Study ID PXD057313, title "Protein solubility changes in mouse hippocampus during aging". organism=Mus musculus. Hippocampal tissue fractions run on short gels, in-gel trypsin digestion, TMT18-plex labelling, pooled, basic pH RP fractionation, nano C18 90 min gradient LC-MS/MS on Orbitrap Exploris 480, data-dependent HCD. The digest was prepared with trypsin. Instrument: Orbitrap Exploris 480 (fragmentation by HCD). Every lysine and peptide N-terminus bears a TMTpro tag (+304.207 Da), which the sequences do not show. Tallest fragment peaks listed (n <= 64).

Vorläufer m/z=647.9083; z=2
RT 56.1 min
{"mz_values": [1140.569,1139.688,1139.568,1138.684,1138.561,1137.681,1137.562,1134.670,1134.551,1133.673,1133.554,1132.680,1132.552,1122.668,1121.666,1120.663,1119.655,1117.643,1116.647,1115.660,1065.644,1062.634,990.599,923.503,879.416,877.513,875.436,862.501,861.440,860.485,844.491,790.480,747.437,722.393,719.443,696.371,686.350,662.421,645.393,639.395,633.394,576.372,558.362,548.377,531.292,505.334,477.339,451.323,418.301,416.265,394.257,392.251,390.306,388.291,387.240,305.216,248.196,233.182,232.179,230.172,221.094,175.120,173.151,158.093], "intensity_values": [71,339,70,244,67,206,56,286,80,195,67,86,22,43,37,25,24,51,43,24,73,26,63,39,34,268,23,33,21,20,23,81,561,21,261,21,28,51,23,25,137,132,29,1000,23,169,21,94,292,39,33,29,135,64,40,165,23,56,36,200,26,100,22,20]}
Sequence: LSAGNPK
Estimated probability: 0.99
Modifications: only the fixed ones | Formula: C45[13C]14H101N11[15N]4O16 | Theoretical neutral mass: 1293.7902 Da | Explained intensity: 53% | Backbone bonds with an ion: 6 of 6 | Protein: SH2 domain-containing adapter protein F (Shf, Q8CG80) | Taxon: Mus musculus | Observed mass: 1293.802 Da | Stretches of unproven order: none
Fragment assignments:
  305.216 intact tag
  390.306 a1
  418.301 b1
  451.323 y1
  477.339 a2
  505.334 b2
  548.377 y2
  558.362 b3-H2O
  576.372 b3
  633.394 b4
  639.395 precursor-NH3^2+
  645.393 y3-NH3
  662.421 y3
  719.443 y4
  747.437 b5
  790.480 y5
  844.491 b6
  860.485 y6-NH3
  877.513 y6